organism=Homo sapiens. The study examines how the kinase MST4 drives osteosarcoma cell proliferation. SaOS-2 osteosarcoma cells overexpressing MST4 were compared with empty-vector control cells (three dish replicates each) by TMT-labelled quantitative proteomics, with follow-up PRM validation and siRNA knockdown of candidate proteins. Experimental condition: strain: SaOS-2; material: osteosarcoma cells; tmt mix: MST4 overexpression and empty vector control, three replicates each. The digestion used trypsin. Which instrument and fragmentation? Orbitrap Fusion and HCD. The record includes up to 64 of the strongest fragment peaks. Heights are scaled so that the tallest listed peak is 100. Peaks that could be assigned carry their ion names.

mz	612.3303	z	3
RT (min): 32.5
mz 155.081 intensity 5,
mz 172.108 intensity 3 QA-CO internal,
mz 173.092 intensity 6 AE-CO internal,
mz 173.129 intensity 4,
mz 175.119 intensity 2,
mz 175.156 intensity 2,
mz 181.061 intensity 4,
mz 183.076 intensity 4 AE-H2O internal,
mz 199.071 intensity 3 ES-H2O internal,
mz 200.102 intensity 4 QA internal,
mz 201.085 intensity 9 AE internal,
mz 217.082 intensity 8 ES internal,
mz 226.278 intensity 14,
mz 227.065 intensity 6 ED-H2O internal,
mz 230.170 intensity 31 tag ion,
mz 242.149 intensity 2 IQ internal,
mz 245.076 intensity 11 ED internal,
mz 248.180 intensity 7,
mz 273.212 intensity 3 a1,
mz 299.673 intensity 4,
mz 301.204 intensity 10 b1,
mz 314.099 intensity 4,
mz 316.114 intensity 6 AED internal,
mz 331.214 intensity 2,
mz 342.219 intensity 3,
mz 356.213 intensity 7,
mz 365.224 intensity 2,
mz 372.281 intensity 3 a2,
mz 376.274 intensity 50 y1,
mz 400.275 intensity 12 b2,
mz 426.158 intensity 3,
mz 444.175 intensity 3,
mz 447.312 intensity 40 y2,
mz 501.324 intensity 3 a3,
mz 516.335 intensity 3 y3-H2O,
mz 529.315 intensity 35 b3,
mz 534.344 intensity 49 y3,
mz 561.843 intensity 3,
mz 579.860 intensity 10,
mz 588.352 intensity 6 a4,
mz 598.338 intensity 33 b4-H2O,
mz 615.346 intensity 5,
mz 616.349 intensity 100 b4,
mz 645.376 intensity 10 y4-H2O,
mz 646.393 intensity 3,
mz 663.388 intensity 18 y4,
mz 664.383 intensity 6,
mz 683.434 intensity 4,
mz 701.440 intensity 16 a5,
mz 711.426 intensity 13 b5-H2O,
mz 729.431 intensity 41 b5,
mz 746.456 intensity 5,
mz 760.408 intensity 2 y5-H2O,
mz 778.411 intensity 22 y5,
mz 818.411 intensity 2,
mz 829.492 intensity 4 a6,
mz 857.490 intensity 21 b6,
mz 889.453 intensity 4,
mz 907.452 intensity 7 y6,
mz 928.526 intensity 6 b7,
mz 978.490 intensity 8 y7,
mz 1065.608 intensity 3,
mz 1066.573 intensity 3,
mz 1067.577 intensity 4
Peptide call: [+229.1629]-AVESIQAEDESAK[+229.1629] - 99%
Elemental formula: C72[13C]8H133N17[15N]2O29; Explained intensity: 84%; Neutral mass: 1833.969 Da